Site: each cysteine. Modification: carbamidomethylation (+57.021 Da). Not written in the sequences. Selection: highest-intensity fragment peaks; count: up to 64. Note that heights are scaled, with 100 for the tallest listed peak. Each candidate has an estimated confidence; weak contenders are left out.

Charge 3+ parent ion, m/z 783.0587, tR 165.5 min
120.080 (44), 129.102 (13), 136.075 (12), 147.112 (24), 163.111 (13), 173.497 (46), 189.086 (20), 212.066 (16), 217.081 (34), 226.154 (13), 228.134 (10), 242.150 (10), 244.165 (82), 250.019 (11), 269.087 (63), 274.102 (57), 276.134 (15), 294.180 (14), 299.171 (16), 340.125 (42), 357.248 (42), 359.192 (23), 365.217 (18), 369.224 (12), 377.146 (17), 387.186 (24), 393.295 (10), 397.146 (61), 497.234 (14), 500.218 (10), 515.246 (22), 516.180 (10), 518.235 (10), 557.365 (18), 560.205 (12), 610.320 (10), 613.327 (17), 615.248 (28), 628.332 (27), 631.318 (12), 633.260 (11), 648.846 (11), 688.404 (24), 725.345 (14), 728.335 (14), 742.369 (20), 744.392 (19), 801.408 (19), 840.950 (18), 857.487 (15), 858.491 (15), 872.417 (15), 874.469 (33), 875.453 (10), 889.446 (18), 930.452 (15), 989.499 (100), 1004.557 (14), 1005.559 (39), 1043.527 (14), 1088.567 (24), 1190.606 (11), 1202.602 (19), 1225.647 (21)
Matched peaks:
y9	989.499
y2	244.165
b3	274.102
imm. F	120.080
y3	357.248
b2	217.081
y8	874.469
b6	628.332
y6	688.404
y1	147.112
b4	387.186
y10	1088.567
a4	359.192
b5	515.246
b7	742.369
a2	189.086
y11	1202.602
b8	889.446
y5	557.365
int. GLQ	299.171
int. FQ	276.134
b8-NH3	872.417
b5-H2O	497.234
b7-NH3	725.345
y1-H2O	129.102
y2-H2O	226.154
int. LQ	242.150
int. NFQQ	518.235
b6-H2O	610.320
int. LN	228.134
Best candidate: SEGLQLNFQQNVDDAMTVLPK (0.99)
Modified residues: none; Elemental formula: C101H163N27O35S; Theoretical neutral mass: 2346.1526 Da; Error: +0.7 ppm; Bond coverage: 16 of 20; Species: Mus musculus; Order not shown by the fragments: S1-E2, D14-A15, T17-V18

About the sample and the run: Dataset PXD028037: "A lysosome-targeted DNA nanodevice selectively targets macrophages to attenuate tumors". The sample was sourced from Mus musculus. Protease for the digest: trypsin. The instrument was Orbitrap Fusion Lumos, and the fragmentation method was HCD.